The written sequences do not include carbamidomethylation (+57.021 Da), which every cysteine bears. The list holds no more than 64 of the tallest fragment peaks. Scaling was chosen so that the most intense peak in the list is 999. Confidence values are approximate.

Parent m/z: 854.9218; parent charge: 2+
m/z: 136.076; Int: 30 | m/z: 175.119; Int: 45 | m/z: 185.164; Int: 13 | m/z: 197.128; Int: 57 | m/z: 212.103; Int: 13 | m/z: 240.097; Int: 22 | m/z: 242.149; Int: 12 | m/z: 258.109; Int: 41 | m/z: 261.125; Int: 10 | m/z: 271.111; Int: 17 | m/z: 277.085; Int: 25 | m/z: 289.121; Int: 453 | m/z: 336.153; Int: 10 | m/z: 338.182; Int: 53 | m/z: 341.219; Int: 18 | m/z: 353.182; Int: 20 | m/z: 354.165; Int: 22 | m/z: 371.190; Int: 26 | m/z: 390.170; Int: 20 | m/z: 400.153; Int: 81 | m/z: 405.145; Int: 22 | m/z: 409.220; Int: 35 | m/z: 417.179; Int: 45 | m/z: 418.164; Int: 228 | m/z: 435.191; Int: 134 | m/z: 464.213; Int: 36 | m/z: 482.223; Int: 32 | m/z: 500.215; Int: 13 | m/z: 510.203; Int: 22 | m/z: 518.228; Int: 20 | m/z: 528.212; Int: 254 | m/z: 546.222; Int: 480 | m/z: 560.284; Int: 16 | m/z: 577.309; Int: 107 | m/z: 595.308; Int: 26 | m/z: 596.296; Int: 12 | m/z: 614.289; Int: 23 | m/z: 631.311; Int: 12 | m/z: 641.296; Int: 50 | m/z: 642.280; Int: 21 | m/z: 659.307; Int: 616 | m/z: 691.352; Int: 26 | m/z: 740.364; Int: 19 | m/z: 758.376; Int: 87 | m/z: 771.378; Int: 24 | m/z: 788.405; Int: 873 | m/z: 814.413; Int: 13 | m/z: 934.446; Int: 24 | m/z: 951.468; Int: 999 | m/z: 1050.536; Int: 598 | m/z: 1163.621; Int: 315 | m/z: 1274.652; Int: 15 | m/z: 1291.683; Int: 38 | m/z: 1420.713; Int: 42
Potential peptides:
#1 (fo)-LM(ox)EQLVYPNPAAYR, leaning
Observed mass: 1707.829 Da
Assigned peaks:
m/z: 136.076; Int: 30 "imm Y" | m/z: 175.119; Int: 45 "y1+" | m/z: 185.164; Int: 13 "?" | m/z: 197.128; Int: 57 "?" | m/z: 212.103; Int: 13 "int(PN)" | m/z: 240.097; Int: 22 "int(EQ-H2O)" | m/z: 242.149; Int: 12 "int(QL)" | m/z: 258.109; Int: 41 "int(EQ)" | m/z: 261.125; Int: 10 "a2+" | m/z: 271.111; Int: 17 "b2-H2O+" | m/z: 277.085; Int: 25 "int(M(ox)E)" | m/z: 289.121; Int: 453 "b2+" | m/z: 336.153; Int: 10 "?" | m/z: 338.182; Int: 53 "y2+" | m/z: 341.219; Int: 18 "int(QLV)" | m/z: 353.182; Int: 20 "int(EQL-H2O)" | m/z: 354.165; Int: 22 "b3-CH4SO+" | m/z: 371.190; Int: 26 "int(EQL)" | m/z: 390.170; Int: 20 "a3+" | m/z: 400.153; Int: 81 "b3-H2O+" | m/z: 405.145; Int: 22 "int(M(ox)EQ)" | m/z: 409.220; Int: 35 "y3+" | m/z: 417.179; Int: 45 "?" | m/z: 418.164; Int: 228 "b3+" | m/z: 435.191; Int: 134 "?" | m/z: 464.213; Int: 36 "?" | m/z: 482.223; Int: 32 "b4-CH4SO+" | m/z: 500.215; Int: 13 "?" | m/z: 510.203; Int: 22 "?" | m/z: 518.228; Int: 20 "a4+" | m/z: 528.212; Int: 254 "b4-H2O+" | m/z: 546.222; Int: 480 "b4+" | m/z: 560.284; Int: 16 "y5-NH3+" | m/z: 577.309; Int: 107 "y5+" | m/z: 595.308; Int: 26 "b5-CH4SO+" | m/z: 596.296; Int: 12 "?" | m/z: 614.289; Int: 23 "int(PNPAAY)" | m/z: 631.311; Int: 12 "a5+" | m/z: 641.296; Int: 50 "b5-H2O+" | m/z: 642.280; Int: 21 "b5-NH3+" | m/z: 659.307; Int: 616 "b5+" | m/z: 691.352; Int: 26 "y6+" | m/z: 740.364; Int: 19 "b6-H2O+" | m/z: 758.376; Int: 87 "b6+" | m/z: 771.378; Int: 24 "y7-NH3+" | m/z: 788.405; Int: 873 "y7+" | m/z: 814.413; Int: 13 "?" | m/z: 934.446; Int: 24 "y8-NH3+" | m/z: 951.468; Int: 999 "y8+" | m/z: 1050.536; Int: 598 "y9+" | m/z: 1163.621; Int: 315 "y10+" | m/z: 1274.652; Int: 15 "y11-NH3+" | m/z: 1291.683; Int: 38 "y11+" | m/z: 1420.713; Int: 42 "y12+"

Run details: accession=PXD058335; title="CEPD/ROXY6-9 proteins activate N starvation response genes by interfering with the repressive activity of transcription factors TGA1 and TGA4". The biological material was derived from Arabidopsis thaliana. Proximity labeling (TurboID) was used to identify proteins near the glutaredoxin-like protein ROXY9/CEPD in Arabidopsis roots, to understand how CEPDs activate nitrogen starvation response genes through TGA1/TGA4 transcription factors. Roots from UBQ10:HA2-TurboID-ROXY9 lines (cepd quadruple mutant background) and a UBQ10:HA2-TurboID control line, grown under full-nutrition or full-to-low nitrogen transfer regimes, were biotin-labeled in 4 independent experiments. Recorded for this sample: strain: Col-0; material: root; treatment: biotin 150 µM, 1 h; extract: streptavidin pull-down of biotinylated proteins. Protease for the digest: trypsin. What were the spectra measured on? Q Exactive HF. Note that fragments of known charge are reported as if singly charged.